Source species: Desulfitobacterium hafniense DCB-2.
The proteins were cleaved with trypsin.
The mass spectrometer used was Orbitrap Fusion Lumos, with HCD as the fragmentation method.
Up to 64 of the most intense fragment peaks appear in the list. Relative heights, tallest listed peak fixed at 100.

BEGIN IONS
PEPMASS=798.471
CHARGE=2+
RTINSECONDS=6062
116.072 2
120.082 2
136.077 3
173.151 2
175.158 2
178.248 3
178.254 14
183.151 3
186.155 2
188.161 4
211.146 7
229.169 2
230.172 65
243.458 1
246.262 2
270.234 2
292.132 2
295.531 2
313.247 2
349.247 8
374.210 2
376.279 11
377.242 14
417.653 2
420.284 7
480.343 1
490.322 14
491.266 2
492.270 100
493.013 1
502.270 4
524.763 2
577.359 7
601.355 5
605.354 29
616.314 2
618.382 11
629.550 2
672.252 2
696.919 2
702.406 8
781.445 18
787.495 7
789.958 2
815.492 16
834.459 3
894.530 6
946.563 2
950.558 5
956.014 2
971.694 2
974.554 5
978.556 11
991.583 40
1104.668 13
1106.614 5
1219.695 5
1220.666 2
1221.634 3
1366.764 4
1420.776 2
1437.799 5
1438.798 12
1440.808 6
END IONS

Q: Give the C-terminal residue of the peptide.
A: Lysine [K].

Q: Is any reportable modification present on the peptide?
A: Yes, specifically a TMT 6/10/11-plex tag on the N-terminus and a TMT 6/10/11-plex tag on K9.

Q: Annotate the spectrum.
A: b2 492.270, tag ion 230.172, y6 991.583, b3 605.354, y4 781.445, b5 815.492, y2 490.322, b1 377.242, y7 1104.668, y1 376.279, y3 618.382, b6 978.556, a1 349.247, b4 702.406, a3 577.359, a5 787.495, int LP 211.146, y5 894.530, y6-NH3 974.554, b7 1106.614, y8 1219.695, y3-NH3 601.355, a6 950.558, int PLYQ 502.270, Y immonium 136.077, int LP-CO 183.151, F immonium 120.082, int PLY 374.210, int YQ 292.132, p-NH3++ 789.958, b8 1220.666, int PLYQN 616.314

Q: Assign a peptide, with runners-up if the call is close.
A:
1. (tmt)-FDLPLYQNK(tmt), 0.99

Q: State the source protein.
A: Ig-like, group 2 (Dhaf_4447, B8FVQ0), residues 492 to 500.